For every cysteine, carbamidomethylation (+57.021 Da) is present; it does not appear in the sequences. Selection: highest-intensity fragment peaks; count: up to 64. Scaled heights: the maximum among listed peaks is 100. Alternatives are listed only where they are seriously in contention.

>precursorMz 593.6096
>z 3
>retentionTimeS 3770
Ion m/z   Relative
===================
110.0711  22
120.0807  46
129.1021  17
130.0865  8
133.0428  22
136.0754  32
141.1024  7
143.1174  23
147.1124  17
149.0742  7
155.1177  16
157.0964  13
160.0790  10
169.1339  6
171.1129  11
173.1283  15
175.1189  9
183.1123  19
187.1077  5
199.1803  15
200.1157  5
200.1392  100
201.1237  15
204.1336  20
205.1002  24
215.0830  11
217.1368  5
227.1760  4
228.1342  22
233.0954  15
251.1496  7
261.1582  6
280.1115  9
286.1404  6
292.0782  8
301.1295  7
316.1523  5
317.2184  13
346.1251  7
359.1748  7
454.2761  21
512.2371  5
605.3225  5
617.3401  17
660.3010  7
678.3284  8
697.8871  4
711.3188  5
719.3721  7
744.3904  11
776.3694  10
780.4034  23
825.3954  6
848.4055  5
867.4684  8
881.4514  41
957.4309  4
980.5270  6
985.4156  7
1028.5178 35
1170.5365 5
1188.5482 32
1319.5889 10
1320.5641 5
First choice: NLMTMCFTYYHLGK
P(correct): 0.45
Not ruled out: NLMTMCFTYYHIGK [0.45]
The sequence fits with Ile and with Leu.
Fragment ions under the best match:
Imm-H	110.07
Imm-F	120.08
y1-H2O	129.10
y1-NH3	130.09
Imm-C(cam)	133.04
Imm-Y	136.08
internal LG-CO	143.12
y1	147.11
internal LG	171.11
y2-NH3	187.11
a2	200.14
y2	204.13
internal MT-CO	205.10
internal MT-H2O	215.08
b2	228.13
internal MT	233.10
internal HL	251.15
internal MC	292.08
internal YH	301.13
y3	317.22
b3	359.17
y4	454.28
y5	617.34
y10²⁺	660.30
y6	780.40
y7	881.45
y8	1028.52
y9-H2O	1170.54
y9	1188.55
y10	1319.59

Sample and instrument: Species in the dataset: Homo sapiens and Mus musculus. The study asks what sacsin, the protein lost in the neurodegenerative ataxia ARSACS, does in neurons. Endogenous sacsin was immunoprecipitated from SH-SY5Y cells differentiated into neurons, with SACS knockout cells as the negative control, to find its interactors. Label-free proteomics compared cerebella of 5-month-old Sacs knockout and wild-type mice (3 each, each injected twice). Experimental condition: strain: C57BL/6; material: cerebellum; genotype: wild type; extract: whole tissue lysate (8 M urea); method: Orbitrap Exploris 480. Digestion enzyme: trypsin. The fragmentation method was HCD.